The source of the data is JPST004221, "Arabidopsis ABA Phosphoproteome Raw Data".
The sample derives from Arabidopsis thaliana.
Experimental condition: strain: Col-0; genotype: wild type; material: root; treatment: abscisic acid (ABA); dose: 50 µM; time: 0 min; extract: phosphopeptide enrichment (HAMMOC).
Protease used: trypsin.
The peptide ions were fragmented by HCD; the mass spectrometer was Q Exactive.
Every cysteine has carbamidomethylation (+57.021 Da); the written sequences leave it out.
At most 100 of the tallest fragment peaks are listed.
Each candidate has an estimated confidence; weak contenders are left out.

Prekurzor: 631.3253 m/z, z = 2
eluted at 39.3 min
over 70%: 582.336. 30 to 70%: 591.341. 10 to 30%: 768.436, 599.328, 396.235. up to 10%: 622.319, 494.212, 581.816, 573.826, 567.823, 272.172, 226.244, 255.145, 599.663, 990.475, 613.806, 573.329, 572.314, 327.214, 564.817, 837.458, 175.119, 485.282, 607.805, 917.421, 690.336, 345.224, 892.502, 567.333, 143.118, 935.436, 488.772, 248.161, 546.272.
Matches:
- GLRS(ph)PVSGGVPR (prob. 0.99)
Modified residues: phosphorylation on S4
Monoisotopic mass: 1260.6340 Da
Bonds covered: 7 of 11
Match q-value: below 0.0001
Observed mass: 1260.636 Da
Residues whose order the peaks leave open: G1-L2, P5-V6, G8-V10
Matched peaks:
p-H3PO4^2+ 582.336
y8 768.436
b4-H3PO4 396.235
p-H2O^2+ 622.319
b4 494.212
y2 272.172
y2-NH3 255.145
b10 990.475
y6 572.314
b3 327.214
y9-H3PO4 837.458
y1 175.119
y5 485.282
y9-H2O 917.421
b6 690.336
b10-H3PO4 892.502
a2 143.118
y9 935.436
y10^2+ 546.272